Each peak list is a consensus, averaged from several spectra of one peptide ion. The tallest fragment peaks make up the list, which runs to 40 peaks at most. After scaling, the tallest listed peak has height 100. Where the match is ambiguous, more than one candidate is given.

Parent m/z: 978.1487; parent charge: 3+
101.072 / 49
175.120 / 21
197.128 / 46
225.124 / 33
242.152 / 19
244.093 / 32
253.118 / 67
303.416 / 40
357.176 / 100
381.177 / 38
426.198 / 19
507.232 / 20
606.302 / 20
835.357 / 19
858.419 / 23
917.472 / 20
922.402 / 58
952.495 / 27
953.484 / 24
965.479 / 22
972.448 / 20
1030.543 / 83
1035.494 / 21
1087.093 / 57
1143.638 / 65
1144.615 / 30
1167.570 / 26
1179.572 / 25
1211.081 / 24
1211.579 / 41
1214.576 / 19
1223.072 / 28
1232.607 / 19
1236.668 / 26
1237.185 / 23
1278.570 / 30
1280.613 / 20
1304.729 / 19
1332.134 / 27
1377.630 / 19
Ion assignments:
- 175.120: y1
- 507.232: y4
- 606.302: y5
- 922.402: y8
- 1035.494: y9
- 1278.570: y11
- 1377.630: y12
- 1167.570: y21++
- 357.176: b3
- 1214.576: y11-CH4SO
- 1223.072: y22-H2O++
- 101.072: imm. Q
Ranked matches: {"IDQLS(ac)SDVQTLNAKVDQLSNDVNAM(ox)R": 0.90}
Calculated monoisotopic mass: 2931.4244 Da
Residues whose order the peaks leave open: I1-Q3, L4-S5, S6-K14, D16-Q17, S19-D21, N23-M25

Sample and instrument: Material from Escherichia coli was analysed. The spectra were recorded with HCD fragmentation.